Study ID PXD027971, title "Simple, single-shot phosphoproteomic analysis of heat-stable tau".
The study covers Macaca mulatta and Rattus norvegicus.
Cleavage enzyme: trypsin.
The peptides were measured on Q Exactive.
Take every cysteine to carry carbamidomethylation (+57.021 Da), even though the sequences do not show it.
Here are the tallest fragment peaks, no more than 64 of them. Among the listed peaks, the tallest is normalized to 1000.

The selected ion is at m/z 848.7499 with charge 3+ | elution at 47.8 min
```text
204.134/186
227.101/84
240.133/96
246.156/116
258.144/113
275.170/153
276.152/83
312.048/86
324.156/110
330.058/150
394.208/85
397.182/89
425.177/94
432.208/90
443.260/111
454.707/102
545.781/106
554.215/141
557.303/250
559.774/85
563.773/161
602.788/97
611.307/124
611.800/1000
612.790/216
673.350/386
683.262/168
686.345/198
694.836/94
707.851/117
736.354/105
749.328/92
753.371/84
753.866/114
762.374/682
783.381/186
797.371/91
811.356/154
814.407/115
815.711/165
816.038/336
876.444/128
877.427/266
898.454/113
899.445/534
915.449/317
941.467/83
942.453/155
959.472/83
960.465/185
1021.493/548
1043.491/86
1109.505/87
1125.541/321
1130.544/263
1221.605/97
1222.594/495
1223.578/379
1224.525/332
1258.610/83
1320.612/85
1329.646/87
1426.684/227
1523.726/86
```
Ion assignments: 204.134: y2 +GK; 275.170: y3 +A; 443.260: y5 +PA; 557.303: y7 +GG; 686.345: y8 +E; 814.407: y9 +Q; 915.449: y10 +T; 1130.544: y12 +SQ; 1258.610: y13 +Q; 1329.646: y14 +A; 1426.684: y15 +P; 1523.726: y16 +P; 762.374: y16++; 425.177: b4; 554.215: b5 +E; 683.262: b6 +E; 811.356: b7 +K; 454.707: b8++ +P; 1021.493: b9 +L; 559.774: b10++ +P; 707.851: b13++ +PAQ; 258.144: y3-NH3; 797.371: y9-NH3; 753.371: y16-H2O++; 753.866: y16-NH3++; 397.182: b7-H2O++; 240.133: internal PAA; 394.208: internal PPAQ
Putative peptide: TEGHEEKPLPPAQSQTQEGGPAAGK (99%)
Formula: C107H170N32O40
Theoretical neutral mass: 2543.2252 Da
Share of listed intensity explained: 40%
Bond coverage: 17 of 24
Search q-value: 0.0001
Taxon: Rattus norvegicus
Order not fixed by the main ion series: T1-H4, S14-Q15, P21-A22, G24-K25